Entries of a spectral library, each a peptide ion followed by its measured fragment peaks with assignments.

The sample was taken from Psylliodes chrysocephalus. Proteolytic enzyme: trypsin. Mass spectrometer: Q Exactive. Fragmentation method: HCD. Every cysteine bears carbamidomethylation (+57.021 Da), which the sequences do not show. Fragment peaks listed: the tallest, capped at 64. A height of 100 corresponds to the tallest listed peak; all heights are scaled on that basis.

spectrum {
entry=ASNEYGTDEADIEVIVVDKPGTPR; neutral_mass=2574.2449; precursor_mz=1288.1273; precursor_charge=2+
          ProductMz  Relative intensity          annotation
           2174.066                   6                 y20
           2011.036                  27                 y19
           1954.976                   5
           1954.021                   9                 y18
           1853.939                  10
           1852.970                  19                 y17
           1737.946                  19                 y16
           1706.761                   5                 b16
           1608.907                  23                 y15
           1607.721                  10                 b15
           1537.859                  29                 y14
           1494.607                  11                 b14
           1477.584                   5             b14-NH3
           1476.600                   5             b14-H2O
           1435.734                   7
           1422.832                  32                 y13
           1395.542                   9                 b13
           1378.528                   5             b13-NH3
           1309.748                  35                 y12
           1306.647                   5
           1279.127                  29             p-H2O++
           1270.620                  10
           1266.531                   8                 b12
           1266.096                   5
           1257.614                   5
           1248.500                   5             b12-H2O
           1229.586                   7
           1209.599                   8
           1209.083                   6               y22++
           1180.706                  24                 y11
           1153.423                  19                 b11
           1152.066                   6               y21++
           1135.411                   5             b11-H2O
           1087.552                  23               y20++
           1081.640                  40                 y10
           1038.397                   8                 b10
           1020.378                   7             b10-H2O
           1006.019                  16               y19++
            968.553                  53                  y9
            967.370                   8                  b9
            950.336                   5              b9-NH3
            949.349                   5              b9-H2O
            901.424                   6
            872.359                   9
            869.483                  52                  y8
            838.322                  10                  b8
            770.417                  40                  y7
            723.291                   6                  b7
            706.268                   5              b7-NH3
            705.279                   5              b7-H2O
            655.388                  90                  y6
            641.277                   8
            566.217                   6
            565.222                  12                  b5
            548.199                   5              b5-NH3
            537.227                   8                  a5
            527.294                 100                  y5
            520.204                   7
            478.214                   6
            407.155                   8            int(NEY)
            402.162                  20                  b4
            374.165                   7                  a4
            272.171                  18                  y2
            244.092                   9             int(NE)
}
Estimated confidence: 99%

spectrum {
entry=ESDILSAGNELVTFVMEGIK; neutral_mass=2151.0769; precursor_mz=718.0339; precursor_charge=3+
          ProductMz  Relative intensity          annotation
           1206.611                   4
           1136.642                  18                 y10
           1130.539                   4
           1070.619                   4
           1023.555                  56                  y9
           1016.452                  24                 b10
           1005.543                   5              y9-H2O
            998.433                  12             b10-H2O
            924.486                 100                  y8
            896.541                   4
            895.474                   4
            887.407                   5                  b9
            870.002                   4
            823.437                  43                  y7
            783.472                  46
            698.343                   5
            685.358                   5
            676.370                  40                  y6
            671.360                   4
            627.298                   6              b6-H2O
            577.302                  30                  y5
            572.268                  16
            559.272                   5
            558.277                  11                  b5
            555.239                  11
            554.262                   4
            540.268                  14              b5-H2O
            538.288                  17
            530.282                   6                  a5
            527.239                   4
            508.732                   4
            459.179                  18
            446.261                  16                  y4
            445.192                  15                  b4
            442.161                   4
            427.184                  24              b4-H2O
            417.193                  14
            409.245                  25
            399.187                  32
            393.212                   4
            348.191                   4            int(VTF)
            342.201                   5            int(DIL)
            332.108                  24                  b3
            317.217                  22                  y3
            314.097                  14              b3-H2O
            310.176                  18
            301.114                  10            int(GNE)
            282.180                   3
            260.195                   5                  y2
            249.123                  13             int(TF)
            244.093                   5             int(NE)
            243.134                   5             int(EL)
            231.113                   4         int(TF-H2O)
            229.118                  15             int(DI)
            228.135                   4
            226.120                   4
            221.128                  17          int(TF-CO)
            215.138                   6          int(EL-CO)
            201.124                  14             int(LS)
            199.180                   5
            187.144                   4
            183.150                   4
            183.111                   4         int(LS-H2O)
            172.071                   4             int(GN)
}
Estimated confidence: 99%

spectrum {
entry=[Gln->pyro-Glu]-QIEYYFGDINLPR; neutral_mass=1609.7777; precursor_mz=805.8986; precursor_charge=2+
          ProductMz  Relative intensity          annotation
           1283.767                   5
           1257.619                   5                 y10
           1170.684                   9
           1094.563                  38                  y9
           1057.601                   9
            956.555                   4
            931.500                  84                  y8
            914.467                   3              y8-NH3
            907.457                   3
            893.408                   2
            891.403                   3
            884.351                   3
            784.431                  67                  y7
            729.422                   3
            727.412                  10                  y6
            680.291                   9                  b5
            660.333                   4
            652.298                   3                  a5
            640.270                   2
            612.382                  27                  y5
            517.229                  50                  b4
            513.268                   3
            501.314                   3
            501.220                   4
            499.298                  16                  y4
            489.234                  18                  a4
            485.234                   3
            483.186                   4           int(YFGD)
            471.223                   3
            441.253                   5
            414.197                   4
            413.257                   3
            404.196                  13
            385.257                   8                  y3
            354.166                  61                  b3
            328.169                  13
            327.132                   4             int(YY)
            326.172                   5                  a3
            320.123                   3            int(FGD)
            310.212                   3
            307.144                   3
            299.139                  12          int(YY-CO)
            293.113                  13             int(EY)
            286.141                   4            int(GDI)
            283.143                   6
            272.171                  45                  y2
            265.118                   5          int(EY-CO)
            259.092                   5
            255.145                   7              y2-NH3
            247.107                   4
            243.133                   2             int(IE)
            229.155                  14
            228.134                   3             int(IN)
            227.175                   2
            225.123                  19                  b2
            201.124                   3
            199.180                   4
            197.128                  17                  a2
            175.119                   8                  y1
            147.113                   3
            143.118                   4
            136.076                 100          immonium Y
            120.081                   8          immonium F
            119.049                   3
}
Estimated confidence: 99%

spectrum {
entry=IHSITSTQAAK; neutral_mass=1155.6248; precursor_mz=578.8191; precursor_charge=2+
          ProductMz  Relative intensity          annotation
            926.460                   9
            906.488                  78                  y9
            888.463                   4              y9-H2O
            819.460                  18                  y8
            813.388                  28
            732.033                   2
            726.353                  49
            706.373                  19                  y7
            689.320                   2
            633.322                   2
            629.292                   3
            605.321                   3                  y6
            569.814                  26             p-H2O++
            561.297                   3
            560.771                   5
            522.278                  63               y10++
            513.273                  33           y10-H2O++
            463.738                   9
            433.252                   2              b4-H2O
            417.242                   3                  y4
            413.217                  10
            407.195                  17
            395.189                   2
            363.680                  32
            356.341                   3
            338.180                  16                  b3
            326.169                  11
            320.172                   3                b6++
            308.160                   4
            305.120                   4
            292.129                   2
            289.185                   4                  y3
            280.165                   3
            276.168                   2
            251.150                 100                  b2
            249.090                   8
            234.123                  30
            231.097                  11
            225.098                  12             int(HS)
            223.155                  18                  a2
            222.348                   4
            218.149                   3                  y2
            214.053                   9
            213.086                  17
            207.162                   3
            203.552                   2
            203.104                   3
            201.123                   5              y2-NH3
            185.092                   9
            181.097                   4
            178.134                   4
            166.061                  55
            147.113                  13                  y1
            140.071                   3
            136.076                   9
            134.509                   2
            130.086                   4              y1-NH3
            129.102                  10              y1-H2O
            110.071                  23          immonium H
            106.131                   2
            101.789                   3
            101.072                   2          immonium Q
             86.097                  20        immonium L/I
             84.081                   4      immonium K-NH3
}
Estimated confidence: 99%